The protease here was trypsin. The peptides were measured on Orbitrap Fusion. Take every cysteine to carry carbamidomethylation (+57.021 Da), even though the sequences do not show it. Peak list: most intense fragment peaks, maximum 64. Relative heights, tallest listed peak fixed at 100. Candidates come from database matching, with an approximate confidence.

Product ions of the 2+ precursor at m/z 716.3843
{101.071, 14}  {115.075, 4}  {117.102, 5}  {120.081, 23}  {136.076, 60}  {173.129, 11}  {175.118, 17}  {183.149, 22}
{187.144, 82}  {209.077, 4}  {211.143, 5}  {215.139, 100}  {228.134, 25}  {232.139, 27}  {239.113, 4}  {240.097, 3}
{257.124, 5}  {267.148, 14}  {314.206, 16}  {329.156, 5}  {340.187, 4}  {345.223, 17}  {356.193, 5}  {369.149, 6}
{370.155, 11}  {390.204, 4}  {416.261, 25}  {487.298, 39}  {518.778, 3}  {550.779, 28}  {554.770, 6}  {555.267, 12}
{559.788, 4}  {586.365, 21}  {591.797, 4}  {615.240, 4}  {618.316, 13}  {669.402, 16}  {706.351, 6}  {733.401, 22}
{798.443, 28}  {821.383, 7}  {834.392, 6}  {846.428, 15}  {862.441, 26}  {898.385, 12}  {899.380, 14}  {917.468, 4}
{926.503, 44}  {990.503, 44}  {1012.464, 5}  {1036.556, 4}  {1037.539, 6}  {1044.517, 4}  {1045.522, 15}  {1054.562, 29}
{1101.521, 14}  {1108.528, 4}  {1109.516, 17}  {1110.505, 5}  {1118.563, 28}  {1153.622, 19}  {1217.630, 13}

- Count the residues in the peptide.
  It has 13 residues.

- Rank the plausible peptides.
  #1 TLVQQEM[Oxidation]VAALGR - 0.99

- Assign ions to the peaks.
  101.071 [immonium Q], 175.118 [y1], 187.144 [a2], 215.139 [b2], 228.134 [internal VQ], 232.139 [y2], 257.124 [internal QQ], 314.206 [b3], 345.223 [y3], 356.193 [internal VQQ], 416.261 [y4], 487.298 [y5], 550.779 [y10-H2O 2+], 559.788 [y10 2+], 586.365 [y6], 669.402 [y7-CH4SO], 733.401 [y7], 798.443 [y8-CH4SO], 862.441 [y8], 926.503 [y9-CH4SO], 990.503 [y9], 1054.562 [y10-CH4SO], 1101.521 [y10-NH3], 1118.563 [y10], 1217.630 [y11]

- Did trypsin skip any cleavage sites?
  It has none.